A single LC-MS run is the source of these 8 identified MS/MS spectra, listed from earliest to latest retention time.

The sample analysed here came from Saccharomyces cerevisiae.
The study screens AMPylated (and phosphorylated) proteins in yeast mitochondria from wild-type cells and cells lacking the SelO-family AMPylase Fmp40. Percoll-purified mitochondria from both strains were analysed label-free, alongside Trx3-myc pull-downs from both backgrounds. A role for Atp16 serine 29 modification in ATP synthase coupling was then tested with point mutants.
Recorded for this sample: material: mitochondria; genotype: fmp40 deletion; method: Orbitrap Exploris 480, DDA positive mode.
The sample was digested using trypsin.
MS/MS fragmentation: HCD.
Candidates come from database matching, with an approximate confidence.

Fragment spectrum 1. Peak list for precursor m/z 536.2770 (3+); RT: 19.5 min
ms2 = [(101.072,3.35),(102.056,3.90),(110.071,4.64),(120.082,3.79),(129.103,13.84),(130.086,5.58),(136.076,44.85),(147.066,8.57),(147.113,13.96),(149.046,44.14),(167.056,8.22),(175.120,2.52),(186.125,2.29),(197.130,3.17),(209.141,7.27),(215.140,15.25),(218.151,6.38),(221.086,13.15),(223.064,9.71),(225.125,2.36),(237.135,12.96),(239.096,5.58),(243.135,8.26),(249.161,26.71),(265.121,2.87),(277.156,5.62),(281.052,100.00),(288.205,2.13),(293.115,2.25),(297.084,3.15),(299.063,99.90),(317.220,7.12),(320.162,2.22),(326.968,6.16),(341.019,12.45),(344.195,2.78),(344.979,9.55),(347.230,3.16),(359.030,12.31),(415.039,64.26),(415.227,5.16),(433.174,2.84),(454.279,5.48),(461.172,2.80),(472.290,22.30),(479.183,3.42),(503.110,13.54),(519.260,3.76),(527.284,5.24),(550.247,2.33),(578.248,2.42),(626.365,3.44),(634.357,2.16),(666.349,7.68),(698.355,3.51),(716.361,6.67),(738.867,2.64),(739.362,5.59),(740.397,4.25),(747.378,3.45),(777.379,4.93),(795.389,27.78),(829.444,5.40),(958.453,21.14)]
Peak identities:
Q immonium	101.07
E immonium	102.06
y1-18	129.10
y1-17	130.09
Y immonium	136.08
y1	147.11
b4^2	249.16
y3	347.23
b5	626.37
y12-17^2	738.87
y6	739.36
b6	740.40
y12^2	747.38
Candidate sequences:
1) INRLENQDNYSIK (90%)
Monoisotopic mass: 1605.8111 Da
Precursor mass error: -1.2 ppm
Explained intensity: 17%
Further peaks fit a co-eluting peptide: IYEEGYVAK (2+), giving y2 218.15, b2 277.16, y3 317.22, y6 666.35, y7 795.39, y8 958.45

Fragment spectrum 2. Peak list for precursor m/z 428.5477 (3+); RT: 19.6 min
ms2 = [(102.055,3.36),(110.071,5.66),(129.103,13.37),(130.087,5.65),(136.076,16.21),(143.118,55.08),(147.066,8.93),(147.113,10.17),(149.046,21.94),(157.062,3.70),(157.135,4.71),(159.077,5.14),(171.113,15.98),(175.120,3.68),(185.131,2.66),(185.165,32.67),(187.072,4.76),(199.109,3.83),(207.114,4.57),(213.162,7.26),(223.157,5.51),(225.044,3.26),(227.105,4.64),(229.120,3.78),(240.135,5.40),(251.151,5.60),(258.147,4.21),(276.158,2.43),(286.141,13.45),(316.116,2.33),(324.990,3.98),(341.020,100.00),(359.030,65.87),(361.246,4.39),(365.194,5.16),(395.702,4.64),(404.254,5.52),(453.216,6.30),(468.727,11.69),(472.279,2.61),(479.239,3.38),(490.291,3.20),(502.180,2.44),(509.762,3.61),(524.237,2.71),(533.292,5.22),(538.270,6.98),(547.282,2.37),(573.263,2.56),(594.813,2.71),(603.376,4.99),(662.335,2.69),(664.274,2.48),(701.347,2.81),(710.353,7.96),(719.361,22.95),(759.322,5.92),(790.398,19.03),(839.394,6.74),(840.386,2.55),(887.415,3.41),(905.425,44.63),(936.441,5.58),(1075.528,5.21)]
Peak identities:
E immonium	102.06
Y immonium	136.08
a2	157.14
y1	175.12
b2	185.13
y7^2	468.73
y4	547.28
y5	710.35
y6	839.39
y7	936.44
Candidate sequences:
1) LAYPEYEKDR (90%)
Monoisotopic mass: 1282.6194 Da
Precursor mass error: +1.5 ppm
Explained intensity: 10%

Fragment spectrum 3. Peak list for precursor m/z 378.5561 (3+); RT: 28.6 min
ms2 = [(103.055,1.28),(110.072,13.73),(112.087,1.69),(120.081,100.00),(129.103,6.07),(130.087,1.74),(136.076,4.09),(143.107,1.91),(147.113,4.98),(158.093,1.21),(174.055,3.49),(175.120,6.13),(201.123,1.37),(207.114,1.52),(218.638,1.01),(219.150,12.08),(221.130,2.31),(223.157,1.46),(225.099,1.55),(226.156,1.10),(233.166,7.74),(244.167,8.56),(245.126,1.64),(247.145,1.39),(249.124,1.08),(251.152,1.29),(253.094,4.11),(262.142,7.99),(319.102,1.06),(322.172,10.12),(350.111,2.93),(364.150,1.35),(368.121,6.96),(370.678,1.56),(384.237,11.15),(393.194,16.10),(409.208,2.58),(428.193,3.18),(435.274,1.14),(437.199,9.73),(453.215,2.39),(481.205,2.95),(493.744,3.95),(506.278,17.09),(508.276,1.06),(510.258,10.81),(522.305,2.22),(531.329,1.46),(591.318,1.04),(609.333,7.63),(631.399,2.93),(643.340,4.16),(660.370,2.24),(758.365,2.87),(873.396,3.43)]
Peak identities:
R-17 immonium	112.09
F immonium	120.08
y1-18	129.10
y1-17	130.09
Y immonium	136.08
y1	147.11
y2-18	226.16
y2	244.17
b3	384.24
Candidate sequences:
1) RINPYFVPK (90%)
Monoisotopic mass: 1132.6393 Da
Precursor mass error: +6.3 ppm
Explained intensity: 41%

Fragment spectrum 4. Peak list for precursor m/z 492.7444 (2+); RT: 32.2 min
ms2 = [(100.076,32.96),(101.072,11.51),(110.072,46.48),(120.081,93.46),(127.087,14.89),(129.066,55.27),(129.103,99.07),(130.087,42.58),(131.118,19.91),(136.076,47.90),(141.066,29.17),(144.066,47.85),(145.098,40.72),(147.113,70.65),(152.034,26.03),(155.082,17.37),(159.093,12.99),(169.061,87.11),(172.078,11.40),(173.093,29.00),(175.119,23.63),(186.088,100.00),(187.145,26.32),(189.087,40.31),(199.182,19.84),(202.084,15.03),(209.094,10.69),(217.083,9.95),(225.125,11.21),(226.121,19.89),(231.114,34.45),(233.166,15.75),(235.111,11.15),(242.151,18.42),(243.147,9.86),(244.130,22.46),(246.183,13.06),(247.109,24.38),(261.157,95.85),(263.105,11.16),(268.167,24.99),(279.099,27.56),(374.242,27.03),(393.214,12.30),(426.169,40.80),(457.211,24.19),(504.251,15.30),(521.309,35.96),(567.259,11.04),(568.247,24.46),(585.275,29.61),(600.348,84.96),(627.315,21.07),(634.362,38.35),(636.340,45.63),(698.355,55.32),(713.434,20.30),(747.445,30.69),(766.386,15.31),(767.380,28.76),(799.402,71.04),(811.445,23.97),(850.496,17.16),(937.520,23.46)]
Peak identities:
Q immonium	101.07
F immonium	120.08
y1-18	129.10
y1-17	130.09
Y immonium	136.08
y1	147.11
b2-17	169.06
b2	186.09
y2-18	243.15
y2-17	244.13
y2	261.16
y3	374.24
int YDF	426.17
y4	521.31
y5	636.34
y6	799.40
Candidate sequences:
1) GQYDFINK (99%)
Monoisotopic mass: 983.4712 Da
Precursor mass error: +3.0 ppm
Explained intensity: 43%
Further peaks fit a co-eluting peptide: IQAAGVSHIPNLTR (3+), giving y1 175.12, b2 242.15, y5 600.35, y6 713.43, y7 850.50, y8 937.52

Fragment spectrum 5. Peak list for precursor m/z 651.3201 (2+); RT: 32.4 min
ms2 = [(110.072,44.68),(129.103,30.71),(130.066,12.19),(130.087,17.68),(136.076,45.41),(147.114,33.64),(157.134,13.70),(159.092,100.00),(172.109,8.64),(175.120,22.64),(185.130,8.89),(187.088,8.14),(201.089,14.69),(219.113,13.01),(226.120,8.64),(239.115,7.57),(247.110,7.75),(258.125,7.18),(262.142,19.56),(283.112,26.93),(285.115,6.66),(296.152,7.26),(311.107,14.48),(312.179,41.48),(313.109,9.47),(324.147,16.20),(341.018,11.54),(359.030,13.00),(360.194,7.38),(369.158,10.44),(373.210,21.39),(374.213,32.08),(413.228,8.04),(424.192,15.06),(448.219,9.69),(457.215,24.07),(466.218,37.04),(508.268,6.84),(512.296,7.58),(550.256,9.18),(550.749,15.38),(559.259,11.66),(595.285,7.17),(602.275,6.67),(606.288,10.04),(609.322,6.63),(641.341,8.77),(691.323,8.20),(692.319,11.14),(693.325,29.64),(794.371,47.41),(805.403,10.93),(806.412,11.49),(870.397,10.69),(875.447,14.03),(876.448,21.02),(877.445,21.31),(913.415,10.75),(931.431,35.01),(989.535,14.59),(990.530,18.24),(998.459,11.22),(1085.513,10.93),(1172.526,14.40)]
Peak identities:
H immonium	110.07
y1-18	129.10
y1-17	130.09
y1	147.11
a2	157.13
W immonium	159.09
b2	185.13
int HT	239.12
int AW	258.13
y2	262.14
b5-18^2	296.15
int WH	324.15
y3	448.22
y8-18^2	457.22
y8^2	466.22
b4	508.27
y9-18^2	550.26
y9-17^2	550.75
y9^2	559.26
y5	606.29
b5	609.32
y6	693.33
y7	794.37
y8-18	913.42
y8	931.43
Candidate sequences:
1) LAWHTSGTWDK (99%)
Monoisotopic mass: 1300.6200 Da
Precursor mass error: +4.3 ppm
Explained intensity: 50%

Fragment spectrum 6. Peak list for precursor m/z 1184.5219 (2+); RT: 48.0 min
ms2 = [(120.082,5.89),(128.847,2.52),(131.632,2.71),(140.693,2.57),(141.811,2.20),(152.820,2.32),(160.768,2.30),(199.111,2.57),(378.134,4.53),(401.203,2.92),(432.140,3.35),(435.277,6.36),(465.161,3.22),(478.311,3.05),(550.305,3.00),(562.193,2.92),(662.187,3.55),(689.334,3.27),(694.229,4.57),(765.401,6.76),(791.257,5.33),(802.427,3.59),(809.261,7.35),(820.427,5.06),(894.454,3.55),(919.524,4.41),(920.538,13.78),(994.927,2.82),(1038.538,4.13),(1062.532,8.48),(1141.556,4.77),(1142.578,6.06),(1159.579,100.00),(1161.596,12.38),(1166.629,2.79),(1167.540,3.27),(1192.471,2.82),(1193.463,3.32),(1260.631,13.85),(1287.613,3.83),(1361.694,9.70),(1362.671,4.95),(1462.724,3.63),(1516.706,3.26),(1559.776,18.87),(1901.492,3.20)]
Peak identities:
F immonium	120.08
int PT	199.11
b3	378.13
int PTTT	401.20
int DDSN	432.14
y3	435.28
b4	465.16
y4	550.31
b5-17	562.19
b6	694.23
y6	765.40
b7-18	791.26
b7	809.26
y7	894.45
y9	1062.53
y10-18	1141.56
y10-17	1142.58
y10	1159.58
y11	1260.63
y12	1361.69
y13	1462.72
y14	1559.78
Candidate sequences:
1) FDDSNDDPTTTPPAESQDIFR (99%)
Monoisotopic mass: 2367.0139 Da
Precursor mass error: +6.5 ppm
Explained intensity: 70%

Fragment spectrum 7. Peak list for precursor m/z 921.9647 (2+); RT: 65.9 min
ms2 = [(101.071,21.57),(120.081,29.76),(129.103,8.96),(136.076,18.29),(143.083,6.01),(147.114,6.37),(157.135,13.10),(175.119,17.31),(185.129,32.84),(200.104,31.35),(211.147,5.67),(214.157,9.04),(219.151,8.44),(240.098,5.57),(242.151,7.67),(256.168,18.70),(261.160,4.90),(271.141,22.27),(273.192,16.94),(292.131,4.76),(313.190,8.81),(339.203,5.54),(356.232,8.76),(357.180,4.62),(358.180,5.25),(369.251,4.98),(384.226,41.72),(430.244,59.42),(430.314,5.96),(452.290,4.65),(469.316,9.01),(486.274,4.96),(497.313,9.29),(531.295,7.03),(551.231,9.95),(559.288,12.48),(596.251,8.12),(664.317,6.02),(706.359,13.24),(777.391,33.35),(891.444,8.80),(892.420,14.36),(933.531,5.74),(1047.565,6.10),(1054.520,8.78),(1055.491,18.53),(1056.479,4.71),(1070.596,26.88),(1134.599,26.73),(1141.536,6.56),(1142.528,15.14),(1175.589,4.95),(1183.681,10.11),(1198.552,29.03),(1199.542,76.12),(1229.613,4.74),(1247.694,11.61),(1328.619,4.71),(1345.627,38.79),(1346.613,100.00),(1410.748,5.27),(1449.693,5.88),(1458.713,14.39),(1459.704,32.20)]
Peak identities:
F immonium	120.08
Y immonium	136.08
y1	175.12
y10-17^2	559.29
b5	596.25
y8	933.53
y9	1047.57
y10-64	1070.60
y10	1134.60
y11-64	1183.68
y11	1247.69
y12	1410.75
Candidate sequences:
1) FGNNYISNNM[Oxidation]ISALLR (90%)
Monoisotopic mass: 1841.9094 Da
Precursor mass error: +2.9 ppm
Explained intensity: 17%
Further peaks fit a co-eluting peptide: LAAQIFGSYNAFEPASR (2+), giving b2 185.13, b3 256.17, b4 384.23, y4 430.24, b5 497.31, y6 706.36, y7 777.39, y10 1141.54, y11 1198.55, y12 1345.63, y13 1458.71

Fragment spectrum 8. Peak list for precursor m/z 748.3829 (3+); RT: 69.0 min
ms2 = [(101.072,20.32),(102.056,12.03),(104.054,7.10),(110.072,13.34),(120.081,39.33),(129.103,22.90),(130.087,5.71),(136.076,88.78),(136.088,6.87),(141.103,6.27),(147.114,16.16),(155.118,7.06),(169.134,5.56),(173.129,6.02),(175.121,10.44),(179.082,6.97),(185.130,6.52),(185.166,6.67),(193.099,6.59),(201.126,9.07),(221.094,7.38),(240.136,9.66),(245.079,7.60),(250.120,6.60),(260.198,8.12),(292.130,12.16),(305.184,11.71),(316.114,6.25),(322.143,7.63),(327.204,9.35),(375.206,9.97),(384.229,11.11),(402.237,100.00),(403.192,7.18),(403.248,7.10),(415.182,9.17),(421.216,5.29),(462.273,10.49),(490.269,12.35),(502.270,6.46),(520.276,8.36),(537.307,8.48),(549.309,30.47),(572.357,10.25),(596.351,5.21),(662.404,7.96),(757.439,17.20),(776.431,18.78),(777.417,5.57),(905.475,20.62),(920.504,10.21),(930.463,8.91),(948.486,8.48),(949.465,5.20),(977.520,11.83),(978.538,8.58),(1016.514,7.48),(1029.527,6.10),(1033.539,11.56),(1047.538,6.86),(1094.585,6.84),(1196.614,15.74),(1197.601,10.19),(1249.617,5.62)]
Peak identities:
Q immonium	101.07
E immonium	102.06
F immonium	120.08
y1-18	129.10
y1-17	130.09
Y immonium	136.08
y1	147.11
int TV-28	173.13
int IA	185.13
a2	193.10
int TV	201.13
b2	221.09
int DE	245.08
int YQ	292.13
y3	305.18
int ADE	316.11
b3	322.14
int NIF	375.21
y4-18	384.23
y4	402.24
b4-18	403.19
int ADEV	415.18
b4	421.22
b5-18	502.27
b5	520.28
y5	549.31
y6	662.40
y7	776.43
y8	905.48
b9-18	930.46
b9	948.49
y9-17	1016.51
b10-18	1029.53
y9	1033.54
b10	1047.54
y10	1196.61
Candidate sequences:
1) YGTVVIADEVYQENIFPGTK (99%)
Monoisotopic mass: 2242.1158 Da
Precursor mass error: +4.9 ppm
Explained intensity: 71%